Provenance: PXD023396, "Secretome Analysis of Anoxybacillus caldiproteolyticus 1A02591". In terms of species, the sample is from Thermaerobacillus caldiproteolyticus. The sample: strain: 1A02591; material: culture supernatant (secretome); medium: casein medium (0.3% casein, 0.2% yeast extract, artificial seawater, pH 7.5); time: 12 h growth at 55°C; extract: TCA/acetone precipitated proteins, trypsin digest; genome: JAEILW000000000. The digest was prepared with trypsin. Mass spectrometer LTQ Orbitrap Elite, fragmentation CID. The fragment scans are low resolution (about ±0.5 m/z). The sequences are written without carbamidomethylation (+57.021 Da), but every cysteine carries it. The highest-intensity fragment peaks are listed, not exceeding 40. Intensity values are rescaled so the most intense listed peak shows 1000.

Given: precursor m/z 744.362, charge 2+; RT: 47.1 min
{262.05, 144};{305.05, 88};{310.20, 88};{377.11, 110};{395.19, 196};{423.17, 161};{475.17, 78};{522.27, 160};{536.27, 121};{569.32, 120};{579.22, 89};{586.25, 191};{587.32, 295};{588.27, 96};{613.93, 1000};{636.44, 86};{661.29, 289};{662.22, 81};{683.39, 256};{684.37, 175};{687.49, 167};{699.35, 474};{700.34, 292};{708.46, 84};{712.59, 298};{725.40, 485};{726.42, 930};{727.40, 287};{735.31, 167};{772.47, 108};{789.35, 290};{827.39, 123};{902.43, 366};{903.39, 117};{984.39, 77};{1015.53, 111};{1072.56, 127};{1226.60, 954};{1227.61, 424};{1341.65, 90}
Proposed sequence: GGM(ox)PGGLIQGENVDK
ID confidence: 0.99
Monoisotopic mass: 1486.7086 Da
Cleavages seen: 9 of 14
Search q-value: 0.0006
From protein: Cytochrome c551 (HNR31_002575, A0A7W0BZN0)
Residues whose order the peaks leave open: P4-G5, G10-E11, N12-D14
Interpreted peaks:
{262.05, 144} "b3 or y2";{305.05, 88} "unassigned";{310.20, 88} "unassigned";{377.11, 110} "unassigned";{395.19, 196} "y7++";{423.17, 161} "unassigned";{475.17, 78} "y4";{522.27, 160} "unassigned";{536.27, 121} "unassigned";{569.32, 120} "unassigned";{579.22, 89} "unassigned";{586.25, 191} "b7";{587.32, 295} "y5-NH3";{588.27, 96} "y5-NH3 isotope";{613.93, 1000} "y12++";{636.44, 86} "unassigned";{661.29, 289} "y6";{662.22, 81} "y6 isotope";{683.39, 256} "unassigned";{684.37, 175} "unassigned";{687.49, 167} "y13++";{699.35, 474} "b8";{700.34, 292} "unassigned";{708.46, 84} "unassigned";{712.59, 298} "unassigned";{725.40, 485} "unassigned";{726.42, 930} "unassigned";{727.40, 287} "unassigned";{735.31, 167} "p-H2O++";{772.47, 108} "unassigned";{789.35, 290} "y7";{827.39, 123} "b9";{902.43, 366} "y8";{903.39, 117} "y8 isotope";{984.39, 77} "unassigned";{1015.53, 111} "y9";{1072.56, 127} "y10";{1226.60, 954} "y12";{1227.61, 424} "y12 isotope";{1341.65, 90} "b14"